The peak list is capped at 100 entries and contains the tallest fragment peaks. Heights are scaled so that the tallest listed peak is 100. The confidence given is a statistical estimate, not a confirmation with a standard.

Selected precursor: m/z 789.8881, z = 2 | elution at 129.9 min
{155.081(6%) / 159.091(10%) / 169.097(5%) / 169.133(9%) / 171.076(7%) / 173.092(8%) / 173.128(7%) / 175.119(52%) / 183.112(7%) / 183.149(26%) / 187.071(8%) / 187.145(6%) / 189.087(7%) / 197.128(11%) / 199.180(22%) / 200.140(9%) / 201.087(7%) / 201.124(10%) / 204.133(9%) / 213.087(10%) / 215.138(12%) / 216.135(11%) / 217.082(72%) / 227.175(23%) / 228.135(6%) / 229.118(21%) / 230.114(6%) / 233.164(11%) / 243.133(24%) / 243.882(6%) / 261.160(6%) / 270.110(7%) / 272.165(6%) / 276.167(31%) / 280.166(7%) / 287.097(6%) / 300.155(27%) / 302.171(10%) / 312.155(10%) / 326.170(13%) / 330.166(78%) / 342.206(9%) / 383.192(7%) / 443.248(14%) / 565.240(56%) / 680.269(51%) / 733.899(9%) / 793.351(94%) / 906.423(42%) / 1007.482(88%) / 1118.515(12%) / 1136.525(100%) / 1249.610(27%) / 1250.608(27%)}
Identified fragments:
- y9, 1136.525
- y6, 793.351
- y8, 1007.482
- b3, 330.166
- b2, 217.082
- y4, 565.240
- y1, 175.119
- y5, 680.269
- y2, 276.167
- y10 M+1, 1250.608
- y10, 1249.610
- LE internal, 243.133
- LL internal, 227.175
- LL-28 internal, 199.180
- DL internal, 229.118
- b4, 443.248
- TL internal, 215.138
- y9-18, 1118.515
- TL-18 internal, 197.128
- b3-18, 312.155
- DL-28 internal, 201.124
- a3, 302.171
- a2, 189.087
- TL-28 internal, 187.145
Candidate: TDLLETLLDC[+57.0215]ETR - 99%
Protein match: DUF4440 domain-containing protein (SPO1334, Q5LTS8) | Observed mass: 1577.762 Da

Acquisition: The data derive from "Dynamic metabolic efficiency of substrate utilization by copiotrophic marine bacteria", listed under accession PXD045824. The study covers Alteromonas macleodii and Ruegeria pomeroyi DSS-3. Sample details: strain: DSS-3; material: cells; medium: acetate. Digestion enzyme: trypsin. Instrument: Orbitrap Fusion.